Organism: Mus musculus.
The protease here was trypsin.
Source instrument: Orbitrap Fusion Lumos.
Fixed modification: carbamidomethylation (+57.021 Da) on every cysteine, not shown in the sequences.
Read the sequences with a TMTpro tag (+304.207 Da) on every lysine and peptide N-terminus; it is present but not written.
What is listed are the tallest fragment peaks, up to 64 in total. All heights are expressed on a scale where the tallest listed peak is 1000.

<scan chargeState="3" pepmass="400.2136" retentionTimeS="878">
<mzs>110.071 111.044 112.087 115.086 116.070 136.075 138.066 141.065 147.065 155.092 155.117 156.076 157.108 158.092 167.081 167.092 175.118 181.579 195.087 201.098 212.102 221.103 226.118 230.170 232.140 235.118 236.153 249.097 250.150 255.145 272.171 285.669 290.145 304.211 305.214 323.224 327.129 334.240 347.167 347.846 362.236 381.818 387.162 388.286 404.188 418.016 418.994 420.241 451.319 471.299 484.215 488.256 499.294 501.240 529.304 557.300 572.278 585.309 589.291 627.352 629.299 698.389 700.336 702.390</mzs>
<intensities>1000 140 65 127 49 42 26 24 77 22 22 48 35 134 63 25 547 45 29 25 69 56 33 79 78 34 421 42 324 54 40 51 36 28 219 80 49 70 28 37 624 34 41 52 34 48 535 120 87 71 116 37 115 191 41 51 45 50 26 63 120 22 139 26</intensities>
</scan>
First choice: GHAGAPNDR (almost certain)
Modified residues: only the fixed ones
Elemental formula: C43[13C]7H80N16[15N]2O16
Calculated mass: 1197.6175 Da
Precursor mass error: +1.2 ppm
Intensity explained: 60%
Bonds covered: 8 of 8
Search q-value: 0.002
Source protein: Xaa-Pro dipeptidase (Pepd, Q11136)
Position in protein: 257-265
Protein's organism: Mus musculus
Cleavage: one end was not made by the enzyme
Annotated peaks:
110.07	H immonium
112.09	R-NH3 immonium
157.11	y1-H2O
158.09	y1-NH3
175.12	y1
212.10	internal PN
226.12	internal GAP
250.15	b2^2
285.67	b3^2
290.15	y2
305.21	intact tag
327.13	internal PND
334.24	a1
362.24	b1
387.16	y3-NH3
404.19	y3
471.30	a2
484.22	y4-NH3
499.29	b2
501.24	y4
572.28	y5
627.35	b4
629.30	y6
698.39	b5
700.34	y7